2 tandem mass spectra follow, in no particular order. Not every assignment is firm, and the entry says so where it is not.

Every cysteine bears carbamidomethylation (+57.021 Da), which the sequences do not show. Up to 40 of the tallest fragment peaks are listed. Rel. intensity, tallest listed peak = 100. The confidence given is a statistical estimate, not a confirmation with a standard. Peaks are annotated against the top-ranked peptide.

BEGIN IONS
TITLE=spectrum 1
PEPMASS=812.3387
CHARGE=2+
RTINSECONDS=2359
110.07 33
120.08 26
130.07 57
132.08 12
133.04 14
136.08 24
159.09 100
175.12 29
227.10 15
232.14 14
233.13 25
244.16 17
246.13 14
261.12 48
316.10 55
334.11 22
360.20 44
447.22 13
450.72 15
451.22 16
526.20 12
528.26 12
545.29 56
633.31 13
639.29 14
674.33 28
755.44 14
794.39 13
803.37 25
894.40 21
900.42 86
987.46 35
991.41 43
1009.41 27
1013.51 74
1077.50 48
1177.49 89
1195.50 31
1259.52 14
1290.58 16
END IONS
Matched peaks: nothing assigned
Top candidate: unknown

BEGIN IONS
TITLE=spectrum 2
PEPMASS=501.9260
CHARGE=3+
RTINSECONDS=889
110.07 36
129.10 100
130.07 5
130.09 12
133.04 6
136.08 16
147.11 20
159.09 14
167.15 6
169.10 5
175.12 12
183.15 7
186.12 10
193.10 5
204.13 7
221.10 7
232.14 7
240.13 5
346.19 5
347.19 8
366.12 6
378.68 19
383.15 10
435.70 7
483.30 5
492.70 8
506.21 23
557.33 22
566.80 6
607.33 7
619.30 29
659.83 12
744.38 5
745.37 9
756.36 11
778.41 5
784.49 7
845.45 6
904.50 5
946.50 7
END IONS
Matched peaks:
- 129.10: y1-H2O
- 557.33: y5
- 147.11: y1
- 159.09: Imm-W
- 659.83: y11(2+)
- 130.09: y1-NH3
- 186.12: b2
- 347.19: y3
- 946.50: y8
- 133.04: Imm-C(cam)
- 845.45: y7
- 566.80: y9(2+)
- 130.07: y2-NH3(2+)
- 169.10: b2-NH3
Top candidate: GKGEWTCKPIAEK
ID confidence: very high, 99%

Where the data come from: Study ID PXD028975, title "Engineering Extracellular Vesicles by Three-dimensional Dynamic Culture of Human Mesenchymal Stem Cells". Material from Homo sapiens was analysed. Sample conditions: strain: primary bone marrow mesenchymal stem cells; material: extracellular vesicles from conditioned medium; treatment: 3D dynamic aggregate culture; medium: alpha-MEM with 10% EV-depleted fetal bovine serum; extract: PEG precipitation, S-trap digest, high pH reversed-phase fractionation. Digestion protease: trypsin. The instrument in this experiment was Q Exactive HF.